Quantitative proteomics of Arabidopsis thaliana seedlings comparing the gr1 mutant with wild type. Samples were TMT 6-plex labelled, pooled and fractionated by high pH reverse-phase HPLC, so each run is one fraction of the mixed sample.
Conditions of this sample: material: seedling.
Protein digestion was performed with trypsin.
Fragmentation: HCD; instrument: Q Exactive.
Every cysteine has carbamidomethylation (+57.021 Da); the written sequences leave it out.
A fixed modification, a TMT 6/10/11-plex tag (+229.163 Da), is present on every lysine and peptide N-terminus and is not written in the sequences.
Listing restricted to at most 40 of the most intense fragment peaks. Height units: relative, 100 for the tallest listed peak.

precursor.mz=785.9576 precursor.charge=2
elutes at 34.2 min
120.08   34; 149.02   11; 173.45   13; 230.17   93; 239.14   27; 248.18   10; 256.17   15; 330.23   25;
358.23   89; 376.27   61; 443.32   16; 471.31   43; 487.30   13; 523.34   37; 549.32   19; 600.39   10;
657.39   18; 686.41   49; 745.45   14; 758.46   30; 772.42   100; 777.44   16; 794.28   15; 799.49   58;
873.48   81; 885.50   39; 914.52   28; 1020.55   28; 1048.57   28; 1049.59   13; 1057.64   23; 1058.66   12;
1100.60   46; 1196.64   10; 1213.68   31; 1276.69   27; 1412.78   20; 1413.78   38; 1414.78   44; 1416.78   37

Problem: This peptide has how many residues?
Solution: Residues: 8.

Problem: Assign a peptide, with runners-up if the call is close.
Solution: QIWDIYFK - almost certain, 99%

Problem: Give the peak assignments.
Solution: b(4) 772.42, cleaved tag 230.17, b(1) 358.23, y(1) 376.27, y(4) 799.49, y(3) 686.41, y(6) 1100.60, b(2) 471.31, b(5) 885.50, y(2) 523.34, F immonium 120.08, y(7) 1213.68, y(5) 914.52, b(6) 1048.57, a(1) 330.23, b(3) 657.39, precursor-NH3++ 777.44, a(2) 443.32

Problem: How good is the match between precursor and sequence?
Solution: Theory gives m/z 785.9553; the error is then +2.9 ppm.

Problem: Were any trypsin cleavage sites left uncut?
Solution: It has none.

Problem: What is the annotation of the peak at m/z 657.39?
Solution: The peak at m/z 657.39 comes from b(3), that is, the first 3 residues (QIW), charge 1+.